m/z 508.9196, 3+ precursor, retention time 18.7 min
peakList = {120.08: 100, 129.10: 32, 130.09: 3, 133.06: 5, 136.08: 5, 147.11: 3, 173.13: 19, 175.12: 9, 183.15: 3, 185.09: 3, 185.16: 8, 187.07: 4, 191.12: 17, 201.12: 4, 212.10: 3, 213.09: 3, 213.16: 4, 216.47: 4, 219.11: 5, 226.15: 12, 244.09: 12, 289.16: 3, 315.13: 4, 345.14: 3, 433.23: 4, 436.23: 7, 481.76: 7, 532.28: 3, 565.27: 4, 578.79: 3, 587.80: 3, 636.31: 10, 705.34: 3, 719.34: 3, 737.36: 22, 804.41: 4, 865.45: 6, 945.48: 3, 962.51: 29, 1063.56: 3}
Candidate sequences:
1) FADQTPKTAENFR - 99%
Mods: none
Elemental formula: C67H101N19O22
Cleavages seen: 9 of 12
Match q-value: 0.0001
Neutral mass: 1523.737 Da
Termini: one end was not made by the enzyme
Order taken from the database: F1-A2, D3-Q4, N11-F12
Matched peaks:
175.12 → y1
436.23 → y3
565.27 → y4
636.31 → y5
737.36 → y6
865.45 → y7
433.23 → y7²⁺
962.51 → y8
481.76 → y8²⁺
1063.56 → y9
532.28 → y9²⁺
219.11 → b2
719.34 → y6-H2O
945.48 → y8-NH3
587.80 → y10-NH3²⁺
191.12 → a2
187.07 → internal AD
226.15 → internal PK
244.09 → internal DQ
315.13 → internal ADQ
345.14 → internal DQT
120.08 → imm F

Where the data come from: Recorded for this sample: organism: Alternaria alternata; material: resting conidia. enzyme=trypsin. For these measurements the instrument was Q Exactive.